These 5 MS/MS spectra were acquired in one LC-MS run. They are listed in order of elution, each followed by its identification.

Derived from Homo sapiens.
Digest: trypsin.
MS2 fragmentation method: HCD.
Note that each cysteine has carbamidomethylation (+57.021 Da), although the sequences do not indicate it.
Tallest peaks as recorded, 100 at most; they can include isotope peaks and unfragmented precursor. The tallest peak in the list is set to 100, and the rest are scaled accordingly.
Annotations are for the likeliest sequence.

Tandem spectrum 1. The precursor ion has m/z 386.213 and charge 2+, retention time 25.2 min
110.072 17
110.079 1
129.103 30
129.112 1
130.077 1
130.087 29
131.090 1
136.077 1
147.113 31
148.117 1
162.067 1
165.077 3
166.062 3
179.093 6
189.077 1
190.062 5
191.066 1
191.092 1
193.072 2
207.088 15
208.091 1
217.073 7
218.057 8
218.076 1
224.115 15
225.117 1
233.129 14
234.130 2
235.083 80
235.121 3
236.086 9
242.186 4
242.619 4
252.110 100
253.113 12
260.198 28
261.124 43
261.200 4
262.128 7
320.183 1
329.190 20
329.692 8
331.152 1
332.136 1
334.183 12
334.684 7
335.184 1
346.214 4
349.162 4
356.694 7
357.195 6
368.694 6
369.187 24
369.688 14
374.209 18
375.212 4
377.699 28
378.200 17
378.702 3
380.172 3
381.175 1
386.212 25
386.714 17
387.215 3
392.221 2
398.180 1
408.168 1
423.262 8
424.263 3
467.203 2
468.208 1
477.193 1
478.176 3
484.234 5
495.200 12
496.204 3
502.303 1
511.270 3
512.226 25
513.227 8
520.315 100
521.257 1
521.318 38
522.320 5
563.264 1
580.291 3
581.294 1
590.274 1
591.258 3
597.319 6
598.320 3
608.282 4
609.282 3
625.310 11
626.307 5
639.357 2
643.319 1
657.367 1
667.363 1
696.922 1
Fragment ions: 147.113 y1; 260.198 y2; 423.262 y3; 520.315 y4; 329.190 y5++; 252.110 b2; 349.162 b3; 512.226 b4; 625.310 b5; 129.103 y1-H2O; 130.087 y1-NH3; 242.186 y2-H2O; 502.303 y4-H2O; 235.083 b2-NH3; 331.152 b3-H2O; 332.136 b3-NH3; 495.200 b4-NH3; 608.282 b5-NH3; 224.115 a2; 484.234 a4; 597.319 a5; 377.699 p-NH3++; 386.212 p++; 233.129 internal PY-CO; 235.121 internal HP; 261.124 internal PY; 374.209 internal PYI; 511.270 internal HPYI; 110.072 Imm-H; 136.077 Imm-Y; 131.090 y1-NH3 iso1; 148.117 y1 iso1; 225.117 a2 iso1; 234.130 internal PY-CO iso1; 236.086 b2-NH3 iso1; 253.113 b2 iso1; 261.200 y2 iso1; 262.128 internal PY iso1; 329.692 y5++ iso1; 375.212 internal PYI iso1; 378.200 p-NH3++ iso1; 378.702 p-NH3++ iso2; 386.714 p++ iso1; 387.215 p++ iso2; 424.263 y3 iso1; 496.204 b4-NH3 iso1; 513.227 b4 iso1; 521.318 y4 iso1; 522.320 y4 iso2; 598.320 a5 iso1; 609.282 b5-NH3 iso1
Candidate sequences: {"NHPYIK": "near certain"}
Modified residues: none

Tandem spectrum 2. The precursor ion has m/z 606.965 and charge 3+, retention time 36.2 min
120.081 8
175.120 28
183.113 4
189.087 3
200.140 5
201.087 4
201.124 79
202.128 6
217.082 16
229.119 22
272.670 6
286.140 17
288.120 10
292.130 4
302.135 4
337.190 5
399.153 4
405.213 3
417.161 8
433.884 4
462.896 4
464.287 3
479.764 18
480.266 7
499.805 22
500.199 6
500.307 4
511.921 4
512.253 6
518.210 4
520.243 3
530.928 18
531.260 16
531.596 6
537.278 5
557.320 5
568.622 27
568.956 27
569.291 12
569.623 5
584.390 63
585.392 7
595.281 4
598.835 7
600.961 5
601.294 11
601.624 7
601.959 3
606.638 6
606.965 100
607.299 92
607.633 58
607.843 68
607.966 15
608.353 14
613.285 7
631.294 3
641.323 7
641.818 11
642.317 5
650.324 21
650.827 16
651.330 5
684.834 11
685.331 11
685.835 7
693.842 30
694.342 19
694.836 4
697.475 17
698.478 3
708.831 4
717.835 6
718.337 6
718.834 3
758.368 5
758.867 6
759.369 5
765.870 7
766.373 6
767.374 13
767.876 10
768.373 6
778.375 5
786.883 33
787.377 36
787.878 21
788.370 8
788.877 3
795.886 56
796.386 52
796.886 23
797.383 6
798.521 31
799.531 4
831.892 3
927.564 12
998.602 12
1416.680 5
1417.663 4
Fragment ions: 175.120 y1; 272.670 y4++; 337.190 y5++; 479.764 y7++; 537.278 y8++; 650.324 y10++; 693.842 y11++; 767.374 y12++; 511.921 y12+++; 795.886 y13++; 530.928 y13+++; 568.622 y14+++; 229.119 b2; 286.140 b3; 520.243 b5; 641.323 y10-H2O++; 641.818 y10-NH3++; 684.834 y11-H2O++; 685.331 y11-NH3++; 758.368 y12-H2O++; 758.867 y12-NH3++; 786.883 y13-H2O++; 787.377 y13-NH3++; 201.124 a2; 600.961 p-H2O+++; 601.294 p-NH3+++; 606.965 p+++; 292.130 internal GFS; 405.213 internal LGFS; 120.081 Imm-F; 202.128 a2 iso1; 480.266 y7++ iso1; 512.253 y12+++ iso1; 531.260 y13+++ iso1; 531.596 y13+++ iso2; 568.956 y14+++ iso1; 569.291 y14+++ iso2; 569.623 y14+++ iso3; 601.624 p-NH3+++ iso1; 601.959 p-NH3+++ iso2; 607.299 p+++ iso1; 607.633 p+++ iso2; 607.966 p+++ iso3; 642.317 y10-NH3++ iso1; 650.827 y10++ iso1; 651.330 y10++ iso2; 685.835 y11-NH3++ iso1; 694.342 y11++ iso1; 759.369 y12-NH3++ iso1; 767.876 y12++ iso1; 768.373 y12++ iso2; 787.878 y13-NH3++ iso1; 796.386 y13++ iso1; 796.886 y13++ iso2; 797.383 y13++ iso3
Candidate sequences: {"N[Deamidated]LGFSPEDREENVRR": "near certain"}
Modified residues: deamidation on N1

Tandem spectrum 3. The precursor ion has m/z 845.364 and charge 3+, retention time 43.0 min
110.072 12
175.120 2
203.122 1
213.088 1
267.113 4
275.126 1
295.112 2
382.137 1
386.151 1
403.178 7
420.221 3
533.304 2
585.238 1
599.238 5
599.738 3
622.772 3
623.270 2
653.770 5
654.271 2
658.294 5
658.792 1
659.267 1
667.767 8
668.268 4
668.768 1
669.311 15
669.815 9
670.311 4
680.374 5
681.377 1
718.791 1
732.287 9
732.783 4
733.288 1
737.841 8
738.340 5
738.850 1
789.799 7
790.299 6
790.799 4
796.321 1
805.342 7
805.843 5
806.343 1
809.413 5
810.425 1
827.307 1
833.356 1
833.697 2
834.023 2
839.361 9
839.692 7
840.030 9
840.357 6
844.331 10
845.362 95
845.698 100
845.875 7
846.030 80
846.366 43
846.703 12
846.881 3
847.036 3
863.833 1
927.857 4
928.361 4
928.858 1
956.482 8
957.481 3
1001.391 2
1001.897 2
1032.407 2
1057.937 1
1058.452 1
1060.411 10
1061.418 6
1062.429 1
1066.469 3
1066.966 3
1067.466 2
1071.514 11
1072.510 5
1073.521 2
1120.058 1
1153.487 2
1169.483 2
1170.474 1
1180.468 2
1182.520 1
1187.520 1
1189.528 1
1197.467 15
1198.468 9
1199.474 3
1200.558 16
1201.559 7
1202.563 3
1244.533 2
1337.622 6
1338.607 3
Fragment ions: 175.120 y1; 420.221 y4; 533.304 y5; 680.374 y6; 809.413 y7; 956.482 y8; 1071.514 y9; 1200.558 y10; 1337.622 y11; 669.311 y11++; 737.841 y12++; 403.178 b3; 1060.411 b8; 1197.467 b9; 599.238 b9++; 667.767 b10++; 732.287 b11++; 789.799 b12++; 927.857 b14++; 1001.391 b15++; 1057.937 b16++; 386.151 b3-NH3; 827.307 b6-NH3; 1032.407 a8; 839.361 p-H2O+++; 845.362 p+++; 275.126 internal HH; 382.137 internal HED; 110.072 Imm-H; 599.738 b9++ iso1; 668.268 b10++ iso1; 668.768 b10++ iso2; 669.815 y11++ iso1; 670.311 y11++ iso2; 681.377 y6 iso1; 732.783 b11++ iso1; 733.288 b11++ iso2; 738.340 y12++ iso1; 790.299 b12++ iso1; 790.799 b12++ iso2; 839.692 p-H2O+++ iso1; 840.030 p-H2O+++ iso2; 840.357 p-H2O+++ iso3; 845.698 p+++ iso1; 846.030 p+++ iso2; 846.366 p+++ iso3; 928.361 b14++ iso1; 928.858 b14++ iso2; 957.481 y8 iso1; 1001.897 b15++ iso1; 1061.418 b8 iso1; 1062.429 b8 iso2; 1072.510 y9 iso1; 1073.521 y9 iso2; 1198.468 b9 iso1; 1199.474 b9 iso2; 1201.559 y10 iso1; 1202.563 y10 iso2
Candidate sequences: {"RMDYYDSEHHEDFEFISGTR": "near certain"}
Modified residues: none

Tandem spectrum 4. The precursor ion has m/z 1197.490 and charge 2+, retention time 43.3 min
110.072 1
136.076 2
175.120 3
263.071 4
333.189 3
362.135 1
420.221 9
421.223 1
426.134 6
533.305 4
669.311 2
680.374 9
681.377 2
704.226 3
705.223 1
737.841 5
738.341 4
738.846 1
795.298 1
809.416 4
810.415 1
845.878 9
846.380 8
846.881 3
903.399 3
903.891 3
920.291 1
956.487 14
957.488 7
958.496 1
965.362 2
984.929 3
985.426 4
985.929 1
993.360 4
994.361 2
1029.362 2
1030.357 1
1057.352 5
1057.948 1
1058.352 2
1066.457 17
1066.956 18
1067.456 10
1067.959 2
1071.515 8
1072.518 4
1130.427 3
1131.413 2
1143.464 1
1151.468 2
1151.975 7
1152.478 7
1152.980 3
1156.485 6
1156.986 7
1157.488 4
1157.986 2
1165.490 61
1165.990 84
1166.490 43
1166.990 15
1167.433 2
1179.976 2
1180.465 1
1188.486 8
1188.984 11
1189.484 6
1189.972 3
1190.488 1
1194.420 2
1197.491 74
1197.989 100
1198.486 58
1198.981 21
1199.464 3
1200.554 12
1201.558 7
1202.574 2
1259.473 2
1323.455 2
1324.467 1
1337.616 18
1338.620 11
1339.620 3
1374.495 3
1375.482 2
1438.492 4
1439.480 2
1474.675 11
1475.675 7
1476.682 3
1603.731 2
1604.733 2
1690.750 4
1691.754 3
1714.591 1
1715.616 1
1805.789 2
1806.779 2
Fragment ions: 175.120 y1; 333.189 y3; 420.221 y4; 533.305 y5; 680.374 y6; 809.416 y7; 956.487 y8; 1071.515 y9; 1200.554 y10; 1337.616 y11; 669.311 y11++; 1474.675 y12; 737.841 y12++; 1603.731 y13; 1690.750 y14; 845.878 y14++; 1805.789 y15; 903.399 y15++; 984.929 y16++; 1066.457 y17++; 263.071 b2; 426.134 b3; 704.226 b5; 1057.352 b8; 1194.420 b9; 1323.455 b10; 1438.492 b11; 1714.591 b13; 1057.948 y17-NH3++; 362.135 b3-CH4SO; 993.360 b8-CH4SO; 1130.427 b9-CH4SO; 1374.495 b11-CH4SO; 1029.362 a8; 1165.490 p-CH4SO++; 1188.486 p-H2O++; 1197.491 p++; 110.072 Imm-H; 136.076 Imm-Y; 421.223 y4 iso1; 681.377 y6 iso1; 705.223 b5 iso1; 738.341 y12++ iso1; 738.846 y12++ iso2; 810.415 y7 iso1; 846.380 y14++ iso1; 846.881 y14++ iso2; 957.488 y8 iso1; 958.496 y8 iso2; 985.426 y16++ iso1; 985.929 y16++ iso2; 994.361 b8-CH4SO iso1; 1030.357 a8 iso1; 1058.352 b8 iso1; 1066.956 y17++ iso1; 1067.456 y17++ iso2; 1067.959 y17++ iso3; 1072.518 y9 iso1; 1165.990 p-CH4SO++ iso1; 1166.490 p-CH4SO++ iso2; 1166.990 p-CH4SO++ iso3; 1188.984 p-H2O++ iso1; 1189.484 p-H2O++ iso2; 1197.989 p++ iso1; 1198.486 p++ iso2; 1198.981 p++ iso3; 1201.558 y10 iso1; 1324.467 b10 iso1; 1338.620 y11 iso1; 1339.620 y11 iso2; 1475.675 y12 iso1; 1476.682 y12 iso2; 1604.733 y13 iso1; 1691.754 y14 iso1; 1806.779 y15 iso1
Candidate sequences: {"M[Oxidation]DYYDSEHHEDFEFISGTR": "near certain"}
Modified residues: oxidation on M1

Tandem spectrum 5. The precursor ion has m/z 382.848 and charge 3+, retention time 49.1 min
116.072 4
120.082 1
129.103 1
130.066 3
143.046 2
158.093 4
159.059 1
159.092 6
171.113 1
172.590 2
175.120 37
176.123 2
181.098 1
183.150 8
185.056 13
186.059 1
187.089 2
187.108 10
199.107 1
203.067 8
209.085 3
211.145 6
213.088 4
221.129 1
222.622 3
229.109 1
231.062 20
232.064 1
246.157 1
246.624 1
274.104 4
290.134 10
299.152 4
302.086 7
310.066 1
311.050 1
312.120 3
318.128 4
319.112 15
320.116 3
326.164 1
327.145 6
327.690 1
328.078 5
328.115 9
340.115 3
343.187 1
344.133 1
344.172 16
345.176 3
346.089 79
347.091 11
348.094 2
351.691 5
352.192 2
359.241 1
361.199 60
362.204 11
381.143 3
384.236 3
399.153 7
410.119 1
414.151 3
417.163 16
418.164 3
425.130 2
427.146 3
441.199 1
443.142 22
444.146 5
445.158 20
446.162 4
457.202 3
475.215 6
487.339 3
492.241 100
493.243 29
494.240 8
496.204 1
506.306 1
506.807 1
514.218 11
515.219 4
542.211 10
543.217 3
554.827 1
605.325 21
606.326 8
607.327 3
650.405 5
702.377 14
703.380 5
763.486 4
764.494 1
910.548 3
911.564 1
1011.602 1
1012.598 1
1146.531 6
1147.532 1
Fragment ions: 175.120 y1; 361.199 y2; 492.241 y3; 246.624 y3++; 605.325 y4; 702.377 y5; 351.691 y5++; 231.062 b2; 346.089 b3; 445.158 b4; 542.211 b5; 158.093 y1-NH3; 343.187 y2-H2O; 344.172 y2-NH3; 172.590 y2-NH3++; 475.215 y3-NH3; 328.078 b3-H2O; 427.146 b4-H2O; 203.067 a2; 417.163 a4; 514.218 a5; 1146.531 p; 183.150 internal PL-CO; 211.145 internal PL; 290.134 internal MW-CO; 318.128 internal MW; 159.092 Imm-W; 176.123 y1 iso1; 232.064 b2 iso1; 345.176 y2-NH3 iso1; 347.091 b3 iso1; 348.094 b3 iso2; 352.192 y5++ iso1; 362.204 y2 iso1; 418.164 a4 iso1; 446.162 b4 iso1; 493.243 y3 iso1; 515.219 a5 iso1; 543.217 b5 iso1; 606.326 y4 iso1; 607.327 y4 iso2; 703.380 y5 iso1; 1147.532 p iso1
Candidate sequences: {"DDDVPLMWR": "near certain"}
Modified residues: none